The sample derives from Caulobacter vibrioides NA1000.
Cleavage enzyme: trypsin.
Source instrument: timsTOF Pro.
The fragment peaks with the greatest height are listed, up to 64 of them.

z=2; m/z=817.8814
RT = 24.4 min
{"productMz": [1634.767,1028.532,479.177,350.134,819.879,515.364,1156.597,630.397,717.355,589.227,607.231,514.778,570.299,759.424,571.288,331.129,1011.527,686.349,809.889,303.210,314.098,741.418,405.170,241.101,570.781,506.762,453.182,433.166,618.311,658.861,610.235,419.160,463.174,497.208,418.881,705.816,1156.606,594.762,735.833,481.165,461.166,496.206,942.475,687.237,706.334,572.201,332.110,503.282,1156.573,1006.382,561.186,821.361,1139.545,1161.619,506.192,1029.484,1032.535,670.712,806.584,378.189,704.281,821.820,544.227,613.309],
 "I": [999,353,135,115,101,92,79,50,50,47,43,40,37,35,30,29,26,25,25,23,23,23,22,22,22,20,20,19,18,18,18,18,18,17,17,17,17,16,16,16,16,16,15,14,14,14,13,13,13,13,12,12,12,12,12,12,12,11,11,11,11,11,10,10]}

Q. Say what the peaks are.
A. [(303.210, "y2+"), (515.364, "y4+"), (630.397, "y5+"), (759.424, "y6+"), (1028.532, "y9+"), (514.778, "y9++"), (1156.597, "y10+"), (350.134, "b3+"), (479.177, "b4+"), (607.231, "b5+"), (704.281, "b6+"), (741.418, "y6-H2O+"), (1011.527, "y9-NH3+"), (570.299, "y10-NH3++"), (461.166, "b4-H2O+"), (589.227, "b5-H2O+"), (735.833, "b13-H2O++"), (1634.767, "precursor+")]

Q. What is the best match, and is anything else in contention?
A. SDFEQPGDEDVLRK
Confidence: near certain, 99%
Other candidates: none in contention

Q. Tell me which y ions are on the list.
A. y2, y4, y5, y6, y9 and y10.

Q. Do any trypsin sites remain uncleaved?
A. Missed cleavages: 1; C-terminal to R13.

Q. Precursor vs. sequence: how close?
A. Calc. m/z 817.8865, error -6.2 ppm.

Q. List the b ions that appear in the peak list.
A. b3, b4, b5 and b6.